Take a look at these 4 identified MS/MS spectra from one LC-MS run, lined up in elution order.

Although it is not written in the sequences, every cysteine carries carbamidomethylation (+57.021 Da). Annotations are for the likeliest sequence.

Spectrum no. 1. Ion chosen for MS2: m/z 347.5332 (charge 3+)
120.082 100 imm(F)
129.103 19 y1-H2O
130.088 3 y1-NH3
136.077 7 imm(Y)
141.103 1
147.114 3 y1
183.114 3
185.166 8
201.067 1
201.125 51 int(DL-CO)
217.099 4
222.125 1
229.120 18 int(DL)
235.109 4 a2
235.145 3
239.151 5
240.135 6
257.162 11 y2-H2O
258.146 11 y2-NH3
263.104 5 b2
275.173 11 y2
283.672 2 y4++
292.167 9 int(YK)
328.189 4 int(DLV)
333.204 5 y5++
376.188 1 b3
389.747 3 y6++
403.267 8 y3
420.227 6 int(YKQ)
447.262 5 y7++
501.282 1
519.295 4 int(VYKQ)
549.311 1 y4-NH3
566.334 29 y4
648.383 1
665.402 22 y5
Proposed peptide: FDLVYKQK, very high
Modified residues: none; Monoisotopic mass: 1039.5702 Da; Precursor error: +7.2 ppm; Protein: Sulfotransferase 4A1 (SULT4A1, Q9BR01)

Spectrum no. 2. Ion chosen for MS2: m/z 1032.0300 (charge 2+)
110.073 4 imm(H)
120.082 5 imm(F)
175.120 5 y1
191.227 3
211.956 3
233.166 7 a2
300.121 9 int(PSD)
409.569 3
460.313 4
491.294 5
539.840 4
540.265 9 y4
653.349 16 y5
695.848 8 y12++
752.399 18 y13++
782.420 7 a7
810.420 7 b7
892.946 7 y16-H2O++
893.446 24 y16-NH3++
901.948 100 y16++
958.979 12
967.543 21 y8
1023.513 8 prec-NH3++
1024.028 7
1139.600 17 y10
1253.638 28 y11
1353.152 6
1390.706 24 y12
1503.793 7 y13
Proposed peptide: FLPSDLHNGDSKVIYMAR, very high
Modified residues: none; Monoisotopic mass: 2062.0306 Da; Precursor error: +7.2 ppm; Protein: Sulfotransferase 4A1 (SULT4A1, Q9BR01)

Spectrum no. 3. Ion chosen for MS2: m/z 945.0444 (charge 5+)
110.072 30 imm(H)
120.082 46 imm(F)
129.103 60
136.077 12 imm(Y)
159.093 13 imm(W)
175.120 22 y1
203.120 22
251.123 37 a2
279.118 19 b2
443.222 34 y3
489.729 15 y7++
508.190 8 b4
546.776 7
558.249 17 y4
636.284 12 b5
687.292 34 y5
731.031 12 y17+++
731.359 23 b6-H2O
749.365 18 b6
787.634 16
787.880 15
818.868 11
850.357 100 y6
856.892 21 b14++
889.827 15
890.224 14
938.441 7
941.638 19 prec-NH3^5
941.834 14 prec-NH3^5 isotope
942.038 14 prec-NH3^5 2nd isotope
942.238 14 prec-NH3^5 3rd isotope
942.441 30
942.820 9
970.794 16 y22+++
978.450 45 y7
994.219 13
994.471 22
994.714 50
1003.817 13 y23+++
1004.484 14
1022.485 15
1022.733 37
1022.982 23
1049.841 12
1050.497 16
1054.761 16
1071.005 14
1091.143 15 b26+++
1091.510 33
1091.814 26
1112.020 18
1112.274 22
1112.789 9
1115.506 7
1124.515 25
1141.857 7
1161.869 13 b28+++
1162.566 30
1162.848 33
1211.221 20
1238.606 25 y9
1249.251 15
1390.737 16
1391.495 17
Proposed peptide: FMNDKLGYGSWFEHVQEFWEHRMDSNVLFLKYEDMHR, high
Modified residues: none; Monoisotopic mass: 4720.1515 Da; Precursor error: +7.2 ppm; Protein: Sulfotransferase 4A1 (SULT4A1, Q9BR01)

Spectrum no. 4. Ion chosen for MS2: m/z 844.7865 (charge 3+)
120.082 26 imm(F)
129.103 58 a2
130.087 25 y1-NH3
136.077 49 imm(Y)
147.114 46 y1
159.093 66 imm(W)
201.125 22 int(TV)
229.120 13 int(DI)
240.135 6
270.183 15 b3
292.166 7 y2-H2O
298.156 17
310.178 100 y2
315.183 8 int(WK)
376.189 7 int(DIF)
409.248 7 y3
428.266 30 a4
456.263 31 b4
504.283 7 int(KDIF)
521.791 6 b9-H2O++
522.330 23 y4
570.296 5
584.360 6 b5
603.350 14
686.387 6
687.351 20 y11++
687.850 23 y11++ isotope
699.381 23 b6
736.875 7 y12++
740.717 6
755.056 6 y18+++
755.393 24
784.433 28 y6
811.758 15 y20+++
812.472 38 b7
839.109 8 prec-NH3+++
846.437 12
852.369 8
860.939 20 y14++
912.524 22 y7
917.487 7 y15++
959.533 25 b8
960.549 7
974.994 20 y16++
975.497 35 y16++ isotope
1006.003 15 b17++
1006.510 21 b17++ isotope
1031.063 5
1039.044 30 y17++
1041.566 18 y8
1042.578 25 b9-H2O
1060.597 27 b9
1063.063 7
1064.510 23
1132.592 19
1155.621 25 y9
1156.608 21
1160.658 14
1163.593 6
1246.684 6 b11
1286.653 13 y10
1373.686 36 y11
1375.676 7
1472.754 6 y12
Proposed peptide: VGLWKDIFTVSMNEKFDLVYK, very high
Modified residues: none; Monoisotopic mass: 2531.3134 Da; Precursor error: +9.6 ppm; Protein: Sulfotransferase 4A1 (SULT4A1, Q9BR01)

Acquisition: Sampled organism(s): Homo sapiens. Digested with trypsin. The spectra were recorded with HCD fragmentation.